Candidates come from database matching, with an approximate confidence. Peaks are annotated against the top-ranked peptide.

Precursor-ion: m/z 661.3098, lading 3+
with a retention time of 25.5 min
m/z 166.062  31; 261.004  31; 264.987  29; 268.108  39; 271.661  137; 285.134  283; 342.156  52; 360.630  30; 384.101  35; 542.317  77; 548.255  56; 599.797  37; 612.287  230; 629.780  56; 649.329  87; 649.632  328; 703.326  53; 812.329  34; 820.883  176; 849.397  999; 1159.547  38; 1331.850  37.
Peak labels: y4 at 542.317, y4++ at 271.661, y12++ at 599.797, y13++ +V at 649.329, y16++ +PMD at 820.883, y17++ +G at 849.397, y18+++ +H at 612.287, b2 +FH at 285.134, b3 +G at 342.156
Proposed peptide: FHGPMDVAMGAPGGDPNRR
Probability correct: 90%
Alternative assignments: none found
Modified residues: none
Bond coverage: 6 of 18
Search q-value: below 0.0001
Protein match: General stress protein 69 (yhdN2, A0A0D8FV13)
Residues: 81-99
Order not fixed by the main ion series: P4-D6, A8-D15, P16-R19

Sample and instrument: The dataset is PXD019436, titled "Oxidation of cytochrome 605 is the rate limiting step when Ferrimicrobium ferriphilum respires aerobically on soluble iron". Sample species: Ferrimicrobium acidiphilum DSM 19497. Conditions of this sample: strain: DSM 19497; material: cells. The proteins underwent trypsin digestion. Spectra were acquired by HCD fragmentation; the instrument was Orbitrap Fusion.